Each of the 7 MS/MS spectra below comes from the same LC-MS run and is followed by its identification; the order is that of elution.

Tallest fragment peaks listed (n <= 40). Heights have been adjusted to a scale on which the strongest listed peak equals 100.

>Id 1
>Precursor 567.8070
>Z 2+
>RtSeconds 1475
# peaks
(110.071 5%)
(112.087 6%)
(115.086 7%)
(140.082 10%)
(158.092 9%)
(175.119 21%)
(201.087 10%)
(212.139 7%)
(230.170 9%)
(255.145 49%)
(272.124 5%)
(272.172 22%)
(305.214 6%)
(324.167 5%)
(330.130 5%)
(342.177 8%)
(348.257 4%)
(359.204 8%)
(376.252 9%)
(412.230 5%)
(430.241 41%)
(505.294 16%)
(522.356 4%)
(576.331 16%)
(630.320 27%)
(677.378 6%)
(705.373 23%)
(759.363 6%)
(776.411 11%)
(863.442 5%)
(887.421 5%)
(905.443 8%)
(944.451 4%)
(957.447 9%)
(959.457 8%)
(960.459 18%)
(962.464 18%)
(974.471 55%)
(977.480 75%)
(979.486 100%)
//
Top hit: (+304.21)-AEAEASPR (very high)
Protein: Coiled-coil domain-containing protein 8 homolog (Ccdc8, D3YZV8)
Position in protein: 520-527
Organism: Mus musculus
Peaks accounted for:
y(2)-NH3	255.145
y(4)	430.241
y(6)	630.320
b(4)	705.373
y(2)	272.172
y(1)	175.119
b(3)	576.331
b(2)	505.294
b(5)	776.411
int EA	201.087
y(1)-NH3	158.092
b(1)	376.252
y(3)	359.204
y(3)-NH3	342.177
a(4)	677.378
imm(R-NH3)	112.087
y(7)	759.363
whole tag	305.214
int AEA	272.124
b(6)	863.442
int EAE	330.130
y(4)-H2O	412.230
a(1)	348.257

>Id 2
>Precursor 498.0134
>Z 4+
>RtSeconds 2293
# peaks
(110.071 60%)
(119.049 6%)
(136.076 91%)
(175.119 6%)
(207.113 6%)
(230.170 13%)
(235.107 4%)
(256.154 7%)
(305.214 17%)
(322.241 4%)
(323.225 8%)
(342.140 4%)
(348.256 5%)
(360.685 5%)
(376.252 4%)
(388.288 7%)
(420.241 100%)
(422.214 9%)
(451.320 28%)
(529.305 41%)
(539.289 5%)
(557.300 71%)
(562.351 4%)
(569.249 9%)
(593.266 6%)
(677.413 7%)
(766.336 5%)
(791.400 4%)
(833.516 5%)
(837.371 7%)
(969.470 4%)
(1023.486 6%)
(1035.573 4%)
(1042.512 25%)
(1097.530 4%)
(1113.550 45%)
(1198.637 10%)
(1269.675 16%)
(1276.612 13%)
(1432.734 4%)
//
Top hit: (+304.21)-DHYAYSDRPEK(+304.21) (very high)
Protein: Protein transport protein Sec16A (Sec16a, E9QAT4)
Position in protein: 1318-1328
Organism: Mus musculus
Peaks accounted for:
b(1)	420.241
imm(Y)	136.076
b(2)	557.300
imm(H)	110.071
a(2)	529.305
y(1)	451.320
whole tag	305.214
y(8)	1269.675
y(7)	1198.637
y(3)	677.413
b(6)-H2O	1023.486
int YA-CO	207.113
b(2)-H2O	539.289
b(3)++	360.685
y(4)	833.516
b(4)	791.400
y(2)-H2O	562.351
y(6)	1035.573
y(9)	1432.734
int YA	235.107

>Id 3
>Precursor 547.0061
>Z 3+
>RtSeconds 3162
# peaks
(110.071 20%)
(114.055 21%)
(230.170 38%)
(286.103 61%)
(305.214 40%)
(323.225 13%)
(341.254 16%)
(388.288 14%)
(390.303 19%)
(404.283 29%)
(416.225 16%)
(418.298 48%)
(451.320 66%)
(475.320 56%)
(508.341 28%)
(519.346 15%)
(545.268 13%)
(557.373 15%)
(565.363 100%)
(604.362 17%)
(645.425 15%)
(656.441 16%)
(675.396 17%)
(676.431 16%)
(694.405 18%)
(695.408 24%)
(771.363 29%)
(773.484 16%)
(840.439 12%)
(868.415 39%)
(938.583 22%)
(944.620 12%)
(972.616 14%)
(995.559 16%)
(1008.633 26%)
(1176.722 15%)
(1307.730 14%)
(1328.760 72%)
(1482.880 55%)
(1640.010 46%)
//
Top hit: (+304.21)-RLVVAESEK(+304.21) (high)
Protein: Nuclear mitotic apparatus protein 1 (Numa1, E9Q7G0)
Position in protein: 1249-1257
Organism: Mus musculus
Peaks accounted for:
y(1)	451.320
whole tag	305.214
b(3)-NH3	656.441
b(2)-NH3	557.373
b(6)	972.616
a(6)	944.620
Probably co-isolated: (+304.21)-VAAVQPPEEGPSR, 3+, precursor 547.64. Ions: y(4) 416.225, b(2) 475.320, y(5) 545.268, b(4) 645.425, y(7) 771.363, b(5) 773.484, y(8) 868.415

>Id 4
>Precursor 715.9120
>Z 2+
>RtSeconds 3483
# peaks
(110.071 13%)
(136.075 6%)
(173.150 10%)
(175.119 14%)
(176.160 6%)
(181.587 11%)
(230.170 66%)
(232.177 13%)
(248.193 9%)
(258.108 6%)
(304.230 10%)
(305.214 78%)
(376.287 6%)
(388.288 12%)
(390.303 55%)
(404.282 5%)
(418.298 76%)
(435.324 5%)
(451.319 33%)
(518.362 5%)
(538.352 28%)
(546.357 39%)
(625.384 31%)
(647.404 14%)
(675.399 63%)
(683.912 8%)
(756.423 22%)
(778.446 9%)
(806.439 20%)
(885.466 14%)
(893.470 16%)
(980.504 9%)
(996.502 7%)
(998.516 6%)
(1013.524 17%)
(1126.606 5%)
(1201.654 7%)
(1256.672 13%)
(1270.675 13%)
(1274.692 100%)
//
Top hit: (+304.21)-LQEMSSK(+304.21) (very high)
Protein: Fatty acid synthase (Fasn, P19096)
Position in protein: 2181-2187
Organism: Mus musculus
Peaks accounted for:
whole tag	305.214
b(1)	418.298
b(3)	675.399
a(1)	390.303
b(2)	546.357
y(1)	451.319
y(3)	625.384
y(2)	538.352
y(4)	756.423
b(4)	806.439
y(6)	1013.524
b(5)	893.470
a(3)	647.404
y(5)	885.466
a(4)	778.446
b(6)	980.504
y(6)-NH3	996.502
int QE	258.108
a(2)	518.362

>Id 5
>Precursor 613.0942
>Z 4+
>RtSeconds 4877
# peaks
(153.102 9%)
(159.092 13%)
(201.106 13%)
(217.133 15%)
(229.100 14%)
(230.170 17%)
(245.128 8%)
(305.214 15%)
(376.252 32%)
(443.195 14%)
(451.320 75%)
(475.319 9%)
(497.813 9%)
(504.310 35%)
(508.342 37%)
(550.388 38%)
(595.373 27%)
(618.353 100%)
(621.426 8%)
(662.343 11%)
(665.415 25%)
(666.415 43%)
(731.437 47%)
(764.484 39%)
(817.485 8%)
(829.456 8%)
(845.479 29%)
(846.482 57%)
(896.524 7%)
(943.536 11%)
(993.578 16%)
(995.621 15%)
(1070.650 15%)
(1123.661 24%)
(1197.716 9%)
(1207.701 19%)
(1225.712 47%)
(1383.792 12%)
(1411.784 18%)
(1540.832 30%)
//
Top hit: (+304.21)-K(+304.21)AADETWEPFASGK(+304.21) (high)
Protein: Transthyretin (TTR, O46375)
Position in protein: 55-68
Organism: Bos taurus
Peaks accounted for:
y(1)	451.320
y(4)	666.415
y(2)	508.342
y(3)	595.373
b(5)	1123.661
whole tag	305.214
imm(W)	159.092
b(4)++	497.813

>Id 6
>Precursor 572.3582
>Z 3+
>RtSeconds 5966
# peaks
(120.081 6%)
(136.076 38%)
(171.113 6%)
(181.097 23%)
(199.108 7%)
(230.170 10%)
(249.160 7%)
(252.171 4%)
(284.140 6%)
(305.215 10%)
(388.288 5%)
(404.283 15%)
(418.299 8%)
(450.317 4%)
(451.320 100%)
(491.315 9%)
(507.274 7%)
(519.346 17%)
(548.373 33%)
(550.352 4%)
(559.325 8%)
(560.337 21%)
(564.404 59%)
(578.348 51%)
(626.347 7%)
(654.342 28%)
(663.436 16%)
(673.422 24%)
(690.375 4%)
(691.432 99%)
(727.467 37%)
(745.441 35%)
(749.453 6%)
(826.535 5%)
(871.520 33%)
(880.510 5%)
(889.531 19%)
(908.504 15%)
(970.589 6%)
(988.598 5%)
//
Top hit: (+304.21)-VSSLPTVYLK(+304.21) (very high)
Peaks accounted for:
y(1)	451.320
b(4)	691.432
y(2)	564.404
b(3)	578.348
imm(Y)	136.076
y(3)	727.467
b(6)-H2O	871.520
b(4)-H2O	673.422
int PT-H2O	181.097
b(3)-H2O	560.337
b(6)	889.531
a(4)	663.436
b(1)	404.283
whole tag	305.215
b(2)	491.315
int PT	199.108
b(7)-H2O	970.589
int PT-CO	171.113
b(7)	988.598
y(4)	826.535
a(3)	550.352

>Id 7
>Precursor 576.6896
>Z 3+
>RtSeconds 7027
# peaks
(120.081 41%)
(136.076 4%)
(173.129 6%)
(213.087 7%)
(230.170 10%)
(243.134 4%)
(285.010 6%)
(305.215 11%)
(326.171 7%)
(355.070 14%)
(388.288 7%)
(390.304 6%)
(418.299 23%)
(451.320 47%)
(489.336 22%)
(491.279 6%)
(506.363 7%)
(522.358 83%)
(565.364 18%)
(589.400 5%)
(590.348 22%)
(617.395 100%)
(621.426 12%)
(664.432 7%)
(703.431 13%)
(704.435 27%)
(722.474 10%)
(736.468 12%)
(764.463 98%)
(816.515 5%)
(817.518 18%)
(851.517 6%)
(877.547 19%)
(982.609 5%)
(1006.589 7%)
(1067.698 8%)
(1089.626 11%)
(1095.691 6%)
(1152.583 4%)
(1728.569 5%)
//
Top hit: (+304.21)-IAQFLETVAK(+304.21) (very high)
Protein: Midasin (Mdn1, A2ANY6)
Position in protein: 5456-5465
Organism: Mus musculus
Peaks accounted for:
b(3)	617.395
b(4)	764.463
y(2)	522.358
y(1)	451.320
imm(F)	120.081
b(1)	418.299
b(2)	489.336
b(5)	877.547
y(3)	621.426
a(4)	736.468
whole tag	305.215
b(7)-H2O	1089.626
y(4)	722.474
b(6)	1006.589
y(5)	851.517
a(1)	390.304
a(3)	589.400
int LE	243.134
Probably co-isolated: (+304.21)-DAVLLVFVNK(+304.21), 3+, precursor 576.03. Ions: b(2) 491.279, y(2) 565.364, b(3) 590.348, y(3) 664.432, b(4) 703.431, b(5) 816.515

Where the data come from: Source species: Mus musculus. The sample: material: chondrocytes; extract: total protein (unenriched); fraction: 08. Proteolysis: trypsin. The measurements were made on Orbitrap Fusion Lumos.